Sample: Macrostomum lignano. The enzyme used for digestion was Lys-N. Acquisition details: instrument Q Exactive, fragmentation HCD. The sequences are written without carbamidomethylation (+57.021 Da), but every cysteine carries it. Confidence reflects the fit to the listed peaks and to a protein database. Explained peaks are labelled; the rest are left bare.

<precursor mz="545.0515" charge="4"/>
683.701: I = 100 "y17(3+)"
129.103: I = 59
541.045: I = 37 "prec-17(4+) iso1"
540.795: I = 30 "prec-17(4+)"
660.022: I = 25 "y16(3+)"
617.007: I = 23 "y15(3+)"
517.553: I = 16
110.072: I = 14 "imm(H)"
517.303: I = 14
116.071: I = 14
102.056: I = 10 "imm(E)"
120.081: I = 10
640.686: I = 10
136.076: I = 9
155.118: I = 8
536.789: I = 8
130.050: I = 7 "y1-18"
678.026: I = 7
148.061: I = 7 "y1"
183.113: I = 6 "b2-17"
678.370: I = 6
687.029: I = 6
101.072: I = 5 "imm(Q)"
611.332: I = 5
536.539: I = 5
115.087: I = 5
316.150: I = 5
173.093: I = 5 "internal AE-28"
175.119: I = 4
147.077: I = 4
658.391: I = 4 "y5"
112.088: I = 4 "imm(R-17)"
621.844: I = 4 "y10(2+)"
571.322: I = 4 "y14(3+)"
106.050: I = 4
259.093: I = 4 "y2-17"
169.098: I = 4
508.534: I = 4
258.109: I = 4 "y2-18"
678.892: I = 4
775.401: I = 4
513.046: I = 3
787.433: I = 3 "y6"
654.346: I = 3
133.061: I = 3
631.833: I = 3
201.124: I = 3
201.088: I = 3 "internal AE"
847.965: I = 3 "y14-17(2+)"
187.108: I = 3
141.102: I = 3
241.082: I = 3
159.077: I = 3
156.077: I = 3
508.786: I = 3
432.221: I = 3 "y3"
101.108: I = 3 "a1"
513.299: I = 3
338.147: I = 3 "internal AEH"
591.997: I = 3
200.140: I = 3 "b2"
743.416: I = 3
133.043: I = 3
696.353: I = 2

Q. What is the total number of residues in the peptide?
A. Residue count: 18.

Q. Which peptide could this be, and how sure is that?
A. KAEHAREIALRDELIRQE (99%)